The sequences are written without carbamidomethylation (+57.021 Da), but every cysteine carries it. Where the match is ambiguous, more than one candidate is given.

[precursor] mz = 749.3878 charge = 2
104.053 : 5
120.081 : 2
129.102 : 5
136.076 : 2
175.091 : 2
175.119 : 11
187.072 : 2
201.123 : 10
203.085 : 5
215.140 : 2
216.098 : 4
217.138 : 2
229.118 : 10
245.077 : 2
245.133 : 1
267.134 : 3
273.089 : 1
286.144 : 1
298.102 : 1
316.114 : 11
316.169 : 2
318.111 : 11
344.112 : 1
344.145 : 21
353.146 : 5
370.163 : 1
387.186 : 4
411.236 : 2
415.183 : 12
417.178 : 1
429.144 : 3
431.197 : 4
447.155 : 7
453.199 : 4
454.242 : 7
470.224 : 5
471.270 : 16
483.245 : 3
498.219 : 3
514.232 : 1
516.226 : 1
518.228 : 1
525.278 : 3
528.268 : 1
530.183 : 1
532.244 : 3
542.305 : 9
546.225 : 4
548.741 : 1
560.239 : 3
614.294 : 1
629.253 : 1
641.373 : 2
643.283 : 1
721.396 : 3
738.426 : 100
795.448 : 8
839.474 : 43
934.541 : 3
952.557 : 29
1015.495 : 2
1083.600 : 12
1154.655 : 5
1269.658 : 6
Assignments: 175.119 y(1), 471.270 y(4), 542.305 y(5), 641.373 y(6), 738.426 y(7), 839.474 y(8), 952.557 y(9), 1083.600 y(10), 1269.658 y(12), 229.118 b(2), 344.145 b(3), 415.183 b(4), 546.225 b(5), 454.242 y(4)-NH3, 525.278 y(5)-NH3, 721.396 y(7)-NH3, 411.236 y(8)-H2O++, 934.541 y(9)-H2O, 201.123 a(2), 387.186 a(4), 518.228 a(5), 175.091 internal AM-CO, 187.072 internal DA, 203.085 internal AM, 215.140 internal LT, 217.138 internal ML-CO, 245.077 internal ED, 245.133 internal ML, 298.102 internal EDA-H2O, 316.114 internal EDA, 316.169 internal AML, 318.111 internal DAM, 431.197 internal DAML, 447.155 internal EDAM, 104.053 imm. M
Likeliest peptide: VEDAMLTPVAPAQR, probability 99%
Mods: none | Precursor error: -3.1 ppm | Share of listed intensity explained: 83% | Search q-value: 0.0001 | Neutral mass: 1496.761 Da | Residues whose order the peaks leave open: V1-E2, P11-Q13

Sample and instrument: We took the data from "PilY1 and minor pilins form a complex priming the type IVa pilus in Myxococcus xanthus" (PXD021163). The sample was obtained from Myxococcus xanthus DK 1622. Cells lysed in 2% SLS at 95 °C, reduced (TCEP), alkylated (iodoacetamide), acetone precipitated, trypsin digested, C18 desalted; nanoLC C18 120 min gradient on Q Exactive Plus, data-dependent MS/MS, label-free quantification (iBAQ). Experimental condition: strain: DK1622 derivative. Protease: trypsin.